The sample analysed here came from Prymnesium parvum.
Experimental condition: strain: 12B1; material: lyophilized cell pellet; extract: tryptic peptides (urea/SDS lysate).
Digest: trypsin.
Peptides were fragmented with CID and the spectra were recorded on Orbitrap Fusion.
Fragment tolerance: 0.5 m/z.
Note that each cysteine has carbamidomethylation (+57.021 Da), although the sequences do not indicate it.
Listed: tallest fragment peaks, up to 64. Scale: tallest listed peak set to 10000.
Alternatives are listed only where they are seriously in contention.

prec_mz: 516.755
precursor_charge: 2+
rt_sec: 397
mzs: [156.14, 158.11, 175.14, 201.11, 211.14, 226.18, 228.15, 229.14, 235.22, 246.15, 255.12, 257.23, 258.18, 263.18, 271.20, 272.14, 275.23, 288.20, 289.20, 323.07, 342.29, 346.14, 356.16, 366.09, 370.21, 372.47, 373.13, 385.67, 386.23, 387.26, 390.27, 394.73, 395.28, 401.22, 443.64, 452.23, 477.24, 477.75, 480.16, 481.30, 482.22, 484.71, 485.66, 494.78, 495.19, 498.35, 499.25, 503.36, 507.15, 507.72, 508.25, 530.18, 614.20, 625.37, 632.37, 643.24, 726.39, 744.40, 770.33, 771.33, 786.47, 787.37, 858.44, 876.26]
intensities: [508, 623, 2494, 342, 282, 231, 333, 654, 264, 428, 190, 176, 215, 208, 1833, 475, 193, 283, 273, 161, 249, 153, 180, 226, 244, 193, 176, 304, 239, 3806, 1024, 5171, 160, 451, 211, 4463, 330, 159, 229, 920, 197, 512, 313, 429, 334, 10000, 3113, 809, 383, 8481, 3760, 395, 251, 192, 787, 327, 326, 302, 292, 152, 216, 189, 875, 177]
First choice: EDREITNR
Match confidence: 99%
Lower-ranked matches: none in contention
PTMs: none | Molecular formula: C40H69N15O17 | Backbone bonds with an ion: 7 of 7 | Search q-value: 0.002 | Protein match: PSII 6.1 kDa protein (AB1Y20_011616, A0AB34IJL3) | Location: 133-140
Peak assignments:
mz,ion
158.11,y1-NH3
175.14,y1
271.20,y2-H2O
289.20,y2
390.27,y3
394.73,y6 2+
401.22,b3
452.23,y7 2+
503.36,y4
507.72,parent-H2O 2+
530.18,b4
625.37,b5-H2O
632.37,y5
726.39,b6-H2O
744.40,b6
858.44,b7